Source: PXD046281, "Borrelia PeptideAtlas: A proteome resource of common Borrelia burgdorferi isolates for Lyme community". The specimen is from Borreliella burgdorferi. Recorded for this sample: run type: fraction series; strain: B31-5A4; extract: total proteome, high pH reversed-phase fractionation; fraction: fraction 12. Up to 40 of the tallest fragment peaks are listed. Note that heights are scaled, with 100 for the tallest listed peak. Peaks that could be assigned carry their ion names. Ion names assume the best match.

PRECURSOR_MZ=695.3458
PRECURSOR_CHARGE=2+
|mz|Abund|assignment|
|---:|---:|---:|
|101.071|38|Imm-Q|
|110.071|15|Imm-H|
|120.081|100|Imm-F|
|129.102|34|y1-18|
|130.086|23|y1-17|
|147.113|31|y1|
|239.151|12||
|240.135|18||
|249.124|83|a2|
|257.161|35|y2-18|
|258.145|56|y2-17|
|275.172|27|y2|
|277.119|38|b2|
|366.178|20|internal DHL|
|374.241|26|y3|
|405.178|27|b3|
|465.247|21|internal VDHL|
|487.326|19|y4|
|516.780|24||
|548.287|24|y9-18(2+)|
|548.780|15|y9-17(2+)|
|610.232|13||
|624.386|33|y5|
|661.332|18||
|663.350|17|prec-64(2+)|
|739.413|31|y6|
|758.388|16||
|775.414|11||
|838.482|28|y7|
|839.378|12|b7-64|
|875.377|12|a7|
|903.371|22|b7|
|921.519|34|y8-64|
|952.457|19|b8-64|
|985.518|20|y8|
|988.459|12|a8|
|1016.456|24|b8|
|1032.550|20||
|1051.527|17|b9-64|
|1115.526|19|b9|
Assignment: FEQM(ox)VDHLVQK - 0.99
Modifications: oxidation on M4
Molecular formula: C61H96N16O19S
Calculated mass: 1388.6758 Da
Mass error: +0.9 ppm
Matched intensity: 88%
Bonds covered: 9 of 10
Measured neutral mass: 1388.677 Da
Order taken from the database: F1-E2